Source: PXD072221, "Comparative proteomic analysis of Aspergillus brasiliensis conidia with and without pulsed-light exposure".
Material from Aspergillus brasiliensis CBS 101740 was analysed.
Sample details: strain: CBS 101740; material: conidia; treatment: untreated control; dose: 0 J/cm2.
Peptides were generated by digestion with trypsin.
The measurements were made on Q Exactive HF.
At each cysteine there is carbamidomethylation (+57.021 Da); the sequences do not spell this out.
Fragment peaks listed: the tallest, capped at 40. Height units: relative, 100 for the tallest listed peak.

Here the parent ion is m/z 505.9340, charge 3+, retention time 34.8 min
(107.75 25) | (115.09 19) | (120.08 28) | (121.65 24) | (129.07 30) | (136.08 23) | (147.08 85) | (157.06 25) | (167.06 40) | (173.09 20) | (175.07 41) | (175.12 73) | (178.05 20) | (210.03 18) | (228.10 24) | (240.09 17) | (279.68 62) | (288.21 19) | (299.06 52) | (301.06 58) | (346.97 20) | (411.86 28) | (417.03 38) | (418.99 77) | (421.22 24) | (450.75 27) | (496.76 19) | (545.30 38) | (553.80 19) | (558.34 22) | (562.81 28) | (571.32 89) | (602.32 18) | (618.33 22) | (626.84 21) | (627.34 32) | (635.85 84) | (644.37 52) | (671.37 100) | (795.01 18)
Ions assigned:
| m/z | ion |
|---|---|
| 175.12 | y1 +R |
| 558.34 | y4 +NLR |
| 279.68 | y4 2+ |
| 450.75 | y7 2+ +NLD |
| 571.32 | y9 2+ +QL |
| 635.85 | y10 2+ +E |
| 671.37 | y11 2+ +A |
| 175.07 | b2 +SS |
| 562.81 | y9-NH3 2+ |
| 626.84 | y10-H2O 2+ |
| 157.06 | b2-H2O |
| 228.10 | b3-H2O |
| 147.08 | a2 |
| 627.34 | y10-H2O 2+ iso1 |
Best hit: SSAEQLNLDNLRR
Reliability: firm
Elemental formula: C61H106N22O23
Precursor mass error: +0.0 ppm
Explained intensity: 48%
Bonds covered: 6 of 12
Organism: Aspergillus brasiliensis
Observed mass: 1514.780 Da